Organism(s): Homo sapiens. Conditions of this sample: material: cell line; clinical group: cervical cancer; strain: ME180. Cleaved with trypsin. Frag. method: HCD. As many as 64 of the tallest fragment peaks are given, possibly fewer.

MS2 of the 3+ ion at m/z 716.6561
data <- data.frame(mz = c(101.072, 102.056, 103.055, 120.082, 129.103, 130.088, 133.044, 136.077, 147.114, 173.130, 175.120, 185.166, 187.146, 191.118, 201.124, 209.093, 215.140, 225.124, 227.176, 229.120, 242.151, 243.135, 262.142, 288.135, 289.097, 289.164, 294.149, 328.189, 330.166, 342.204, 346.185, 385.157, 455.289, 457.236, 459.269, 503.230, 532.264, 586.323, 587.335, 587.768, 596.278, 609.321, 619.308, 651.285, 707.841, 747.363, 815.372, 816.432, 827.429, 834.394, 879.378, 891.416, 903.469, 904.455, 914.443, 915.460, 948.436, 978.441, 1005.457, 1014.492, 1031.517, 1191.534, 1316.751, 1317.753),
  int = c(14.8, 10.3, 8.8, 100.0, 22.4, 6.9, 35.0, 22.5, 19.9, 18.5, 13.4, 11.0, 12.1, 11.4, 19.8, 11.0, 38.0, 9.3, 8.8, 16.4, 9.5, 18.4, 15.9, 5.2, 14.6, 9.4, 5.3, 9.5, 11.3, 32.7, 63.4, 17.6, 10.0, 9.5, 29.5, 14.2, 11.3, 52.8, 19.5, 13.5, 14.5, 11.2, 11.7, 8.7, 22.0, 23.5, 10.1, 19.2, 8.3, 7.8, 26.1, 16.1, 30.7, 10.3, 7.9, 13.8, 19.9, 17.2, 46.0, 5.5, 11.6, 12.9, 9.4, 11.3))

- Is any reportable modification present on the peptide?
  Yes, list deamidation on Q2 and carbamidomethylation on C17.

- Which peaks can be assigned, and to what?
  y1 +R (175.12); y3 +GG (289.16); y4 +G (346.19); y5 +L (459.27); y6 +Q (587.34); y7 +C[Carbamidomethyl] (747.36); y8 +S (834.39); y9 +G (891.42); y10 +G (948.44); y11 +G (1005.46); y11²⁺ (503.23); b2 +LQ[Deamidated] (243.14); b3 +S (330.17); y13-H2O (1191.53); y13-H2O²⁺ (596.28); b2-H2O (225.12); a2 (215.14); int(QL) (242.15); int(C[Carbamidomethyl]Q) (289.10); immonium Q (101.07); immonium F (120.08); immonium C(cam) (133.04); immonium Y (136.08)

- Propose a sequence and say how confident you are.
  LQ[Deamidated]SSSASYGGGFGGGSC[Carbamidomethyl]QLGGGR, 0.98

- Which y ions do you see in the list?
  y1, y3, y4, y5, y6, y7, y8, y9, y10 and y11.

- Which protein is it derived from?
  Keratin, type I cytoskeletal 13 (KRT13, P13646), residues 5 to 27.

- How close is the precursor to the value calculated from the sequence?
  The error is +5.9 ppm relative to the theoretical m/z of 716.6519.